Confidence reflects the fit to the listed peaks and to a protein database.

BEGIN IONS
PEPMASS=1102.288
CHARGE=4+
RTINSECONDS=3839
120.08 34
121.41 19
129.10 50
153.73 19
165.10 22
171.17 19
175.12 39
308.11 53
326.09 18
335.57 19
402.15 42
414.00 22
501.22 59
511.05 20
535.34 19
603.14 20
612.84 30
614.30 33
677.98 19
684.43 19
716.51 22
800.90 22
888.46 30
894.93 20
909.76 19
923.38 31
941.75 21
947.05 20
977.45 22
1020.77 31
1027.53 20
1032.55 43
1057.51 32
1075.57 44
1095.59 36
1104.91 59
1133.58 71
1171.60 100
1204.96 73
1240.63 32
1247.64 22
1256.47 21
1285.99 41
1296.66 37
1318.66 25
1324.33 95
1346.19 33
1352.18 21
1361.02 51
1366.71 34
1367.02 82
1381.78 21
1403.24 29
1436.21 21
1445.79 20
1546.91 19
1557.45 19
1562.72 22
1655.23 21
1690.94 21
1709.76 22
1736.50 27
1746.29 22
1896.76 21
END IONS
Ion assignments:
- y1, 175.12
- y27(3+), 1032.55
- y28(3+), 1075.57
- y30(3+), 1133.58
- y32(3+), 1204.96
- y33(3+), 1247.64
- b2, 308.11
- immonium F, 120.08
Proposed sequence: FC[Carbamidomethyl]QDNQTISSEPERTNIQNLNQLREDELGSDISALTLR isolated at M+1 (unlikely); or FC[Carbamidomethyl]QDNQTISSEPERTNIQN[Deamidated]LNQLREDELGSDISALTLR (unlikely); or FC[Carbamidomethyl]QDN[Deamidated]QTISSEPERTNIQNLNQLREDELGSDISALTLR (unlikely); or FC[Carbamidomethyl]QDNQTISSEPERTN[Deamidated]IQNLNQLREDELGSDISALTLR (unlikely)
Neutral mass: 4405.123 Da (M+1 peak)

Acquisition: The sample was prepared from Homo sapiens. Recorded for this sample: clinical group: histologically normal; time: fetal; material: ovary; extract: basic reversed-phase peptide fractionation; method: basic reversed-phase fractionation, LTQ Orbitrap Elite; fraction: 11. Protease: trypsin. Fragmented using HCD.